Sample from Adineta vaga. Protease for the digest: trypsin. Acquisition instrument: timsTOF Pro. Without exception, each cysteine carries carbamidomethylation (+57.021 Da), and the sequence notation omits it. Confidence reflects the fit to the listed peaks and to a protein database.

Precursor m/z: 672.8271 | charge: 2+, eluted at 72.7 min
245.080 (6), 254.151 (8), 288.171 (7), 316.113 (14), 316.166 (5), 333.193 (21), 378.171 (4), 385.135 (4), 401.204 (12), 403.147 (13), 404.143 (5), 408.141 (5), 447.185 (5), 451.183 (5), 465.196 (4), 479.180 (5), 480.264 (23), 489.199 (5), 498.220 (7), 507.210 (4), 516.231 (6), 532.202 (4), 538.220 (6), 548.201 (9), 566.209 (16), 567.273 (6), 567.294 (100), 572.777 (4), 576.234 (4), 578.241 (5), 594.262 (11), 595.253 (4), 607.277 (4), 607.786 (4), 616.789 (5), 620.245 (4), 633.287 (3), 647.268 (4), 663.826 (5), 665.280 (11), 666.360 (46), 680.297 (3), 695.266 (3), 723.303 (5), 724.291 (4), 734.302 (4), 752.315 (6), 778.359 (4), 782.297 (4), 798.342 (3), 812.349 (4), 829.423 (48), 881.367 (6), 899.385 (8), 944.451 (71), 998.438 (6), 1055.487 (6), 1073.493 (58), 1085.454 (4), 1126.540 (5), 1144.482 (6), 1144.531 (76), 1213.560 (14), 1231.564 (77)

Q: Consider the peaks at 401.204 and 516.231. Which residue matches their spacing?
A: Peak-to-peak difference 115.027; matches aspartate (D), residue mass 115.027.

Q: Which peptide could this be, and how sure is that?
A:
#1 ISAEDYVSFWK, 99%

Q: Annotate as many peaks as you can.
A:
| m/z | ion |
|---|---|
| 254.15 | b3-H2O |
| 316.11 | int(AED) |
| 316.17 | y2-NH3 |
| 333.19 | y2 |
| 401.20 | b4 |
| 403.15 | int(SAED) |
| 408.14 | int(EDY) |
| 465.20 | int(DYVS) |
| 479.18 | int(AEDY) |
| 480.26 | y3 |
| 498.22 | b5-H2O |
| 507.21 | int(EDYV) |
| 516.23 | b5 |
| 567.29 | y4 |
| 572.78 | y9(2+) |
| 607.28 | y10-H2O(2+) |
| 663.83 | p-H2O(2+) |
| 666.36 | y5 |
| 778.36 | b7 |
| 829.42 | y6 |
| 944.45 | y7 |
| 1055.49 | y8-H2O |
| 1073.49 | y8 |
| 1144.53 | y9 |
| 1213.56 | y10-H2O |
| 1231.56 | y10 |

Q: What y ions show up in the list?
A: y2, y3, y4, y5, y6, y7, y8, y9 and y10.